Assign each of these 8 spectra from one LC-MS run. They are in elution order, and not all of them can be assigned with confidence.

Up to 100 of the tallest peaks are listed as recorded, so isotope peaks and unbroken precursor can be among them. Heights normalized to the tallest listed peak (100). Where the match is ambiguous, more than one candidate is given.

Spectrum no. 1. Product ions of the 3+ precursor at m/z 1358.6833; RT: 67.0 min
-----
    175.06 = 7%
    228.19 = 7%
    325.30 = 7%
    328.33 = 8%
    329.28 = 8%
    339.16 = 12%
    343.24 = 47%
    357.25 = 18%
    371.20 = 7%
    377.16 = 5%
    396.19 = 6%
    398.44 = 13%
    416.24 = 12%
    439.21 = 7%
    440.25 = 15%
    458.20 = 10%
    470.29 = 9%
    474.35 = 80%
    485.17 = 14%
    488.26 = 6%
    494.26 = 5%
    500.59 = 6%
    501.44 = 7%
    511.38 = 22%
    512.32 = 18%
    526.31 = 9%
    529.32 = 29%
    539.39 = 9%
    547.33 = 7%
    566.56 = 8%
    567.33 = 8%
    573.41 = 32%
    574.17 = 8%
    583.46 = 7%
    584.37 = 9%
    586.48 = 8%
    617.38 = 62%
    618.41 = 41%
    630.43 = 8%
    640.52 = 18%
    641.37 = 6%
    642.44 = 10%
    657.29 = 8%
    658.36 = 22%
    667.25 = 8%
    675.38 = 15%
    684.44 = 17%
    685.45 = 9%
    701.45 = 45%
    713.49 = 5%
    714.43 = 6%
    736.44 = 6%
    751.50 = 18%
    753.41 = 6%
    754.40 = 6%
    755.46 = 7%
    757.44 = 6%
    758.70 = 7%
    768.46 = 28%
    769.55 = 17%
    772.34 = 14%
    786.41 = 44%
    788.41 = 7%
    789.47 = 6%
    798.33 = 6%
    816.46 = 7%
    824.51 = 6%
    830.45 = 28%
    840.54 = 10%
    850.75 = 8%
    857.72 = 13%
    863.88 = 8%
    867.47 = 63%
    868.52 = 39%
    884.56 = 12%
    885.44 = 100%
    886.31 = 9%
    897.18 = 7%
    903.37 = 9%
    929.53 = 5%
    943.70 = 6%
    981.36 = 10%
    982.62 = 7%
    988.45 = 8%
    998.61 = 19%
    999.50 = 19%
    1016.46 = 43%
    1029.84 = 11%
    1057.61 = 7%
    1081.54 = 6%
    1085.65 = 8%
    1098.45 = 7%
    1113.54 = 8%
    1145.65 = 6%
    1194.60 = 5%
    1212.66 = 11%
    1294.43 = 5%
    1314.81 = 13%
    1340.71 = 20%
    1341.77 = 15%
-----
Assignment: unknown

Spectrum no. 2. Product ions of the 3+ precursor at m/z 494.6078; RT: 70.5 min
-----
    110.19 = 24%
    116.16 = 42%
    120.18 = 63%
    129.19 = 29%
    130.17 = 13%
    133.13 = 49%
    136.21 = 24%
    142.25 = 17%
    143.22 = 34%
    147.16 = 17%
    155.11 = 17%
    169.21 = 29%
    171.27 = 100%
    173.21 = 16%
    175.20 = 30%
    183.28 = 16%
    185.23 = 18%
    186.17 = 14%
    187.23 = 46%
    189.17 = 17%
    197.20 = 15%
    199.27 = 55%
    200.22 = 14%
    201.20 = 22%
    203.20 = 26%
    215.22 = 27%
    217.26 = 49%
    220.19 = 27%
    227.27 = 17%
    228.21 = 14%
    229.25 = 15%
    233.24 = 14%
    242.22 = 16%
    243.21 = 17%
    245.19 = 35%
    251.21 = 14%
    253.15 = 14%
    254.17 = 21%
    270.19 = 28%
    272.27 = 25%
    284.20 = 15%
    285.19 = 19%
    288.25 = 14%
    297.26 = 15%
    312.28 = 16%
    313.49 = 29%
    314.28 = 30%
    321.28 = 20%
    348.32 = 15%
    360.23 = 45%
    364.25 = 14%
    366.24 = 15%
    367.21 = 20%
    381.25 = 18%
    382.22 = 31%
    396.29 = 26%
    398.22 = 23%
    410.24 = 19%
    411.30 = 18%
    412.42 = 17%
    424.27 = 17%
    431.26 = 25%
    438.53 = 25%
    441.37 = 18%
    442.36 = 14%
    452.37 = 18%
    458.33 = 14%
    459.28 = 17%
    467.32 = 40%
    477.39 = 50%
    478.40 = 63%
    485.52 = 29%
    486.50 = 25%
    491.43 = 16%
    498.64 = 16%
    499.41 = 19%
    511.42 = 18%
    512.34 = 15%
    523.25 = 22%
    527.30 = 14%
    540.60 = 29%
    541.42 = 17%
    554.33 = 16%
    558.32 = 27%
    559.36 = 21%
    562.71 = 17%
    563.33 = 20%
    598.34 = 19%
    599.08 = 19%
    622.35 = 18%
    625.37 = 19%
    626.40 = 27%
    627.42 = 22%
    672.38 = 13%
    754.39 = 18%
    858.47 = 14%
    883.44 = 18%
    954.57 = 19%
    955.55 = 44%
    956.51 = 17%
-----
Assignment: unidentified

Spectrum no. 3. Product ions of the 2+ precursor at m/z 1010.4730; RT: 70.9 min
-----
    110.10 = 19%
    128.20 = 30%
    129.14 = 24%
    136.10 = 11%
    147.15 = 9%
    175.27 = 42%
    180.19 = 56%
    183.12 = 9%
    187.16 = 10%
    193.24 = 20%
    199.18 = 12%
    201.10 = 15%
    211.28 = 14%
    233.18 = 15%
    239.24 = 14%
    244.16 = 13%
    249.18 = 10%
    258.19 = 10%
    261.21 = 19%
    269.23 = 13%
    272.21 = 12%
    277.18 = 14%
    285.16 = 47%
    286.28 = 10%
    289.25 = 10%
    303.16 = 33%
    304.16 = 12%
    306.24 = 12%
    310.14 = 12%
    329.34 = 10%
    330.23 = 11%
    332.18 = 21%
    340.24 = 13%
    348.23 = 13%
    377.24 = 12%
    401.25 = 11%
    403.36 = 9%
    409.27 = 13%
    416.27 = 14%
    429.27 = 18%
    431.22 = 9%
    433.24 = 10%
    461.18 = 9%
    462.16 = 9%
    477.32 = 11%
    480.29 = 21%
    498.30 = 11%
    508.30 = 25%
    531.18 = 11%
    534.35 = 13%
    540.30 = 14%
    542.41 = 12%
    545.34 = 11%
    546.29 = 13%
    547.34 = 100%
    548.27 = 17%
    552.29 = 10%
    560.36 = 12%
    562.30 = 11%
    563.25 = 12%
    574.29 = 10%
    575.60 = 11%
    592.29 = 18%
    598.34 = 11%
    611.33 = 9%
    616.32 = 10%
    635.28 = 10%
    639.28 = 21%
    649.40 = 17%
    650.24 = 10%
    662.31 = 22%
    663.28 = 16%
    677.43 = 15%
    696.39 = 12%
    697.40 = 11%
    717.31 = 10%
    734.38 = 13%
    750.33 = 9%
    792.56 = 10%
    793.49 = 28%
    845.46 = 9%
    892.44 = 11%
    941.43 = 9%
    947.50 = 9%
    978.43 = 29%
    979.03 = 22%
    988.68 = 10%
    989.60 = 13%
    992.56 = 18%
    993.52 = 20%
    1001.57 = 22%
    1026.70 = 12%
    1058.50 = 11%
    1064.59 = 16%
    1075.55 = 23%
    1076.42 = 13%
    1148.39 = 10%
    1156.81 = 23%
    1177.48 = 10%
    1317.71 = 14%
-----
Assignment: VVGDHMGM(+15.99)LATVMN(+0.98)GLAMR, highly likely
Assignments:
175.27: y1 +R
306.24: y2 +M
377.24: y3 +A
547.34: y5 +GL
662.31: y6 +N(+0.98)
793.49: y7 +M
892.44: y8 +V
993.52: y9 +T
1064.59: y10 +A
199.18: b2 +VV
508.30: b5 +GDH
639.28: b6 +M
696.39: b7 +G
480.29: a5
611.33: a6
1001.57: parent-H2O^2
110.10: immonium H
548.27: y5 isotope

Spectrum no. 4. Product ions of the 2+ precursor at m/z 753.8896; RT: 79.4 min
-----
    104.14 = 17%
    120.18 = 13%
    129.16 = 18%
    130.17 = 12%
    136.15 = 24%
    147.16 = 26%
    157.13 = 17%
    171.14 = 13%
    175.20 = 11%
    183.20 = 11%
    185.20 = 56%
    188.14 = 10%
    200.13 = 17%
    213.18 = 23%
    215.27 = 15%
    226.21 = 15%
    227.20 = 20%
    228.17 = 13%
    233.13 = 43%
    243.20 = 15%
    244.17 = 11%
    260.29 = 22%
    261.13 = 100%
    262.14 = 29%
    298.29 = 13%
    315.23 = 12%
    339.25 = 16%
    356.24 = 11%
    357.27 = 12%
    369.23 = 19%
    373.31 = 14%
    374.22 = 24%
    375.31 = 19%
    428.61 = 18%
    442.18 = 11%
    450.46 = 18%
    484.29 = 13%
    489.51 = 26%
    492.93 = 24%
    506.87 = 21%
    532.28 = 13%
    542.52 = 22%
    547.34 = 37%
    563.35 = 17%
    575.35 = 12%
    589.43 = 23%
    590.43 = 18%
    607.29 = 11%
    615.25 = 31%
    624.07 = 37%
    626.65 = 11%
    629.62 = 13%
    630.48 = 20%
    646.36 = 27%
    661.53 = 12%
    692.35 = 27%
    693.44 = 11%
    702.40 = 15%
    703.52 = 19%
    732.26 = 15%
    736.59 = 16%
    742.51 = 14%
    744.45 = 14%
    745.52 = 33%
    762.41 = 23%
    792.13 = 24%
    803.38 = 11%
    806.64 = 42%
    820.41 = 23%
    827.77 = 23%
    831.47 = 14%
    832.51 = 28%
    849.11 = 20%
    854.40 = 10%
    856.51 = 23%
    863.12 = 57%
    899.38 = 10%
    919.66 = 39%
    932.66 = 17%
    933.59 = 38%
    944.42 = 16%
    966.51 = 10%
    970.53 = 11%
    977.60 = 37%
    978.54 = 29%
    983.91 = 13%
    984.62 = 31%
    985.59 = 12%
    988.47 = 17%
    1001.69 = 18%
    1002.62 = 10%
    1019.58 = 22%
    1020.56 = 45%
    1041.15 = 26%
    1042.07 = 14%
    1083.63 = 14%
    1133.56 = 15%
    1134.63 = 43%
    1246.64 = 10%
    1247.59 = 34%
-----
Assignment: MQ(+0.98)LNSTEISELIK, highly likely
Assignments:
147.16: y1 +K
260.29: y2 +I
373.31: y3 +L
589.43: y5 +SE
702.40: y6 +I
831.47: y7 +E
932.66: y8 +T
1019.58: y9 +S
1133.56: y10 +N
1246.64: y11 +L
624.07: y11^2
261.13: b2 +MQ(+0.98)
374.22: b3 +L
575.35: b5 +NS
1134.63: b10
1247.59: b11 +L
129.16: y1-H2O
357.27: b3-NH3
988.47: b9-NH3
233.13: a2
547.34: a5
243.20: b2-H2O or y2-NH3
356.24: b3-H2O or y3-NH3

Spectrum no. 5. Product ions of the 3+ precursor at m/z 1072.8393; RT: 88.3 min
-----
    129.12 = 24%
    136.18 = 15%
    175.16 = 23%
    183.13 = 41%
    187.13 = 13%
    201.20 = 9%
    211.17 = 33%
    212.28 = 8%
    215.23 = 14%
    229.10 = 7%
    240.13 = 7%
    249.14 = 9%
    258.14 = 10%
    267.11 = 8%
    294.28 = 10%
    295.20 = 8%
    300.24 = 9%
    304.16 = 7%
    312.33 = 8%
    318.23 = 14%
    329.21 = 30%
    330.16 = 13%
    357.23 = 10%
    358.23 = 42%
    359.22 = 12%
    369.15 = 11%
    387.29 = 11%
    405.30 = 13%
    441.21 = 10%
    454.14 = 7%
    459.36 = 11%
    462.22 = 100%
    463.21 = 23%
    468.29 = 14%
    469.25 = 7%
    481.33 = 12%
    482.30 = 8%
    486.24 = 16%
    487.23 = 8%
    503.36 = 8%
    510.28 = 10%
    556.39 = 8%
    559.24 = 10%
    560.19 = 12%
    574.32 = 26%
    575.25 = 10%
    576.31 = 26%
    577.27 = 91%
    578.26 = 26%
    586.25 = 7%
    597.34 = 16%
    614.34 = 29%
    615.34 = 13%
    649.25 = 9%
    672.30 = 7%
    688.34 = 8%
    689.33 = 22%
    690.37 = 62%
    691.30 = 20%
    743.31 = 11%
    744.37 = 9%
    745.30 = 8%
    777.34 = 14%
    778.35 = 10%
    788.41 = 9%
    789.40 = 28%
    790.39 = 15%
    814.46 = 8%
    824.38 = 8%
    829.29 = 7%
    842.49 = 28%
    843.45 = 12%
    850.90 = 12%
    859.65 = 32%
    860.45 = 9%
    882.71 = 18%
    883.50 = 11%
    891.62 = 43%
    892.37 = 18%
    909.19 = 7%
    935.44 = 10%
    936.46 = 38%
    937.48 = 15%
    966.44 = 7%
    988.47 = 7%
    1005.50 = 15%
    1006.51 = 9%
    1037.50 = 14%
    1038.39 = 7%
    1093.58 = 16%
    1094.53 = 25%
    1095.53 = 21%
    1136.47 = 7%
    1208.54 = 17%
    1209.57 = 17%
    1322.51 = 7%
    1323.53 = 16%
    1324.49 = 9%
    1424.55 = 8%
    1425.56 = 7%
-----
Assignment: DIKEQEVYMGEIPLM(+15.99)TDNGTFVIN(+0.98)GTER, almost certain
Assignments:
175.16: y1 +R
304.16: y2 +E
405.30: y3 +T
462.22: y4 +G
577.27: y5 +N(+0.98)
690.37: y6 +I
789.40: y7 +V
936.46: y8 +F
1037.50: y9 +T
1094.53: y10 +G
1208.54: y11 +N
1323.53: y12 +D
1424.55: y13 +T
891.62: y16^2 +PLM(+15.99)
229.10: b2 +DI
357.23: b3 +K
486.24: b4 +E
614.34: b5 +Q
743.31: b6 +E
842.49: b7 +V
1005.50: b8 +Y
503.36: b8^2
1136.47: b9 +M
1322.51: b11 +GE
559.24: y5-H2O
560.19: y5-NH3
672.30: y6-H2O
211.17: b2-H2O
468.29: b4-H2O
824.38: b7-H2O
988.47: b8-NH3
201.20: a2
329.21: a3
586.25: a5
597.34: b5-NH3 or b10^2
136.18: immonium Y
463.21: y4 isotope
578.26: y5 isotope
615.34: b5 isotope
691.30: y6 isotope
790.39: y7 isotope
843.45: b7 isotope
937.48: y8 isotope
1006.51: b8 isotope
1038.39: y9 isotope
1095.53: y10 isotope
1324.49: y12 isotope
1425.56: y13 isotope

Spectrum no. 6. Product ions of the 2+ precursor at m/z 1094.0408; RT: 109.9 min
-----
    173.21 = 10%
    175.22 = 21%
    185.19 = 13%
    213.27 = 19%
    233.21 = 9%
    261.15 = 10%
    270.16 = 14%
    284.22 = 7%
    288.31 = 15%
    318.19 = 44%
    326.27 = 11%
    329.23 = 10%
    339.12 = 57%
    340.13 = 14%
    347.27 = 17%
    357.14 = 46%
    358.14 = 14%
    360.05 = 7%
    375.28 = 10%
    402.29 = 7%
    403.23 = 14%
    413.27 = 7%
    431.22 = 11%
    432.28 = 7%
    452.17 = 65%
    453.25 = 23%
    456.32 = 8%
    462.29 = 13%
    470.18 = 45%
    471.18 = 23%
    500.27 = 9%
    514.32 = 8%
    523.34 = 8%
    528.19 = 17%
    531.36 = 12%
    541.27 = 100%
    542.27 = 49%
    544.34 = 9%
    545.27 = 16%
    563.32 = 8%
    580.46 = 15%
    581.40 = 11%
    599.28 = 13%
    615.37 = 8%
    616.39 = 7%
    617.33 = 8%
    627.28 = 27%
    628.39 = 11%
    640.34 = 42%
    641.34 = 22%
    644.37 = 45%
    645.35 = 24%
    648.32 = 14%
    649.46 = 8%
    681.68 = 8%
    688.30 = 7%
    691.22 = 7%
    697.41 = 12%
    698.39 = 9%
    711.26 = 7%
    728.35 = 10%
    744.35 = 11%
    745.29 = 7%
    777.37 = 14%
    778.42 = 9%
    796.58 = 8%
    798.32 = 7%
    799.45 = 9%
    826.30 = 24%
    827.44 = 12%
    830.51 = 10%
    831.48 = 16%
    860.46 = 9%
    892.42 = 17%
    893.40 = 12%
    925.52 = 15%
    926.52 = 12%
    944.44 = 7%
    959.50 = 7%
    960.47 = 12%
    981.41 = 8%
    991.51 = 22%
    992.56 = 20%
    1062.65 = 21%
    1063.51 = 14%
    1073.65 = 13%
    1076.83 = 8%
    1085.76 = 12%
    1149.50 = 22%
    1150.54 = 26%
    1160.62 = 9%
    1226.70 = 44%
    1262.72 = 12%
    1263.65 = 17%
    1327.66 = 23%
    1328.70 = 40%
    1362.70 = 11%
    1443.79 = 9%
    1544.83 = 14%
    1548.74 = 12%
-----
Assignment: (+26.02)-DAGSIAVGEVISAVDESVDATR, highly likely
Assignments:
175.22: y1 +R
347.27: y3 +AT
462.29: y4 +D
648.32: y6 +SV
777.37: y7 +E
892.42: y8 +D
991.51: y9 +V
1062.65: y10 +A
1149.50: y11 +S
1262.72: y12 +I
681.68: y13^2 +V
959.50: y19^2
213.27: b2 +(+26.02)-DA
270.16: b3 +G
357.14: b4 +S
470.18: b5 +I
541.27: b6 +A
640.34: b7 +V
697.41: b8 +G
826.30: b9 +E
925.52: b10 +V
544.34: y5-NH3
339.12: b4-H2O
452.17: b5-H2O
523.34: b6-H2O
185.19: a2
798.32: a9
329.23: a4 or y3-H2O
358.14: b4 isotope
453.25: b5-H2O isotope
641.34: b7 isotope
649.46: y6 isotope
778.42: y7 isotope
827.44: b9 isotope
893.40: y8 isotope
1063.51: y10 isotope

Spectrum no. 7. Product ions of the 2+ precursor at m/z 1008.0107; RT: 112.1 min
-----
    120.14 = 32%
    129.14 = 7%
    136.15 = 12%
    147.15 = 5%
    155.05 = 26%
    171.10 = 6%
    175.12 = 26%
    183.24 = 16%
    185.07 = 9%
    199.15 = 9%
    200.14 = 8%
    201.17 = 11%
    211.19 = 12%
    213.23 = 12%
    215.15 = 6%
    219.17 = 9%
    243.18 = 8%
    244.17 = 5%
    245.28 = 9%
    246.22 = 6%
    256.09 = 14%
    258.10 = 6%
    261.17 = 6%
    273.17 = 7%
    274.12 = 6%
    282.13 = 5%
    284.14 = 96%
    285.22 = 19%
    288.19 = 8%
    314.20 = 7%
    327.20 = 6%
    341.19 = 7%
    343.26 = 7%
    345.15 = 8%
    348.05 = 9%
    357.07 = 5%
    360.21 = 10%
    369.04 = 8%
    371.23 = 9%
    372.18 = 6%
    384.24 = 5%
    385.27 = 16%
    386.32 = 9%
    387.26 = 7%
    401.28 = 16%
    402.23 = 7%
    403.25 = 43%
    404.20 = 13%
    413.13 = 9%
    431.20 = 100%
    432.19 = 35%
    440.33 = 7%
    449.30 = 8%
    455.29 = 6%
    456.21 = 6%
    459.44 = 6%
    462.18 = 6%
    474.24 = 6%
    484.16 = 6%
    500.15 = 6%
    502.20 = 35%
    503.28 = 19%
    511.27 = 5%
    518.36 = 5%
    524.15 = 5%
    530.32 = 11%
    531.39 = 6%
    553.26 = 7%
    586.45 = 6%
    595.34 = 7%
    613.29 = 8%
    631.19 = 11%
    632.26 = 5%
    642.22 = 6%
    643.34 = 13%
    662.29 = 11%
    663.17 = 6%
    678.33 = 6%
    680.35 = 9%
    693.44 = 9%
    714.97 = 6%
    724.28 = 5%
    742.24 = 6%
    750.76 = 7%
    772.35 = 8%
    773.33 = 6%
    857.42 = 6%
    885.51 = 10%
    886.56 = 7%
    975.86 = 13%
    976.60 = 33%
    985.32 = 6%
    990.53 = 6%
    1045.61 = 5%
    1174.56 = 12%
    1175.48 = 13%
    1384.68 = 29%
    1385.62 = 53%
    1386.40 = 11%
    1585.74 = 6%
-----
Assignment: (+26.02)-AGEFAEPIC(+57.02)ELELELLR, highly likely
Assignments:
175.12: y1 +R
288.19: y2 +L
401.28: y3 +L
530.32: y4 +E
643.34: y5 +L
772.35: y6 +E
885.51: y7 +L
1174.56: y9 +C(+57.02)E
1384.68: y11 +PI
155.05: b2 +(+26.02)-AG
284.14: b3 +E
431.20: b4 +F
502.20: b5 +A
631.19: b6 +E
384.24: y3-NH3
413.13: b4-H2O
484.16: b5-H2O
613.29: b6-H2O
256.09: a3
403.25: a4
474.24: a5
120.14: immonium F
432.19: b4 isotope
632.26: b6 isotope
886.56: y7 isotope

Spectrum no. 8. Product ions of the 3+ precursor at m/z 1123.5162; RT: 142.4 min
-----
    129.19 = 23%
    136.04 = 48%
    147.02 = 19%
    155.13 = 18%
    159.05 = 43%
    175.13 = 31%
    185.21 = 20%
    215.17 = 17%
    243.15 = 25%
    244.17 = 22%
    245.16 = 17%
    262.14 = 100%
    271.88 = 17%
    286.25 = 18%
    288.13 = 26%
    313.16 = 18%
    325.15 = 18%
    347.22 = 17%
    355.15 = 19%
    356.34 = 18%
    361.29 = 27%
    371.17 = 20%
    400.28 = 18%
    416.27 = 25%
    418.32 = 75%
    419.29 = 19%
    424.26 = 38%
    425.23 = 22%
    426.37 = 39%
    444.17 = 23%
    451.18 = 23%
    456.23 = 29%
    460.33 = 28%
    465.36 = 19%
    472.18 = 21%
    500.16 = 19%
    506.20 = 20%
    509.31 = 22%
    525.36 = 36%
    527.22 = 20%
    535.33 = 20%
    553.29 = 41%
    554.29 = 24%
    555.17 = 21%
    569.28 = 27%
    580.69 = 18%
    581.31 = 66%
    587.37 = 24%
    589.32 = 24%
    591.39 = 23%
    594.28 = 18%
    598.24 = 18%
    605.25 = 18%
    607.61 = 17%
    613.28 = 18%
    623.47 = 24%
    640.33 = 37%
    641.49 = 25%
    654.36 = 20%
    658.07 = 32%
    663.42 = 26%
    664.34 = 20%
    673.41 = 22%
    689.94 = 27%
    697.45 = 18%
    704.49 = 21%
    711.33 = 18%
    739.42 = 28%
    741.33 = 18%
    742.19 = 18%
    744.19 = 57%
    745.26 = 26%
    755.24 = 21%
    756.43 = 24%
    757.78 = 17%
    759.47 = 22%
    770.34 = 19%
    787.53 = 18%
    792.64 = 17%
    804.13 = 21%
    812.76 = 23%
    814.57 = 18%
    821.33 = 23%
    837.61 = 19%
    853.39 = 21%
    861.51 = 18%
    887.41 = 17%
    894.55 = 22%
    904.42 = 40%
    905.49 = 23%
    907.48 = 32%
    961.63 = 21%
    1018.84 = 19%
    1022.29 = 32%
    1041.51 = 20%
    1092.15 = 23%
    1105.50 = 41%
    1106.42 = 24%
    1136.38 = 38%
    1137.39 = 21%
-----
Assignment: YTN(+0.98)GGLTLTPGIGVEWNSENQNDYYYGVSR, highly likely
Assignments:
175.13: y1 +R
262.14: y2 +S
361.29: y3 +V
418.32: y4 +G
581.31: y5 +Y
744.19: y6 +Y
907.48: y7 +Y
1022.29: y8 +D
1136.38: y9 +N
821.33: b8
400.28: y4-H2O
589.32: b6-H2O
904.42: b9-H2O
136.04: immonium Y
159.05: immonium W
419.29: y4 isotope
745.26: y6 isotope
905.49: b9-H2O isotope
1137.39: y9 isotope

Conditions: The peptides result from digestion with trypsin. Instrument = Orbitrap Fusion Lumos. Fragment m/z values are accurate only to about 0.5.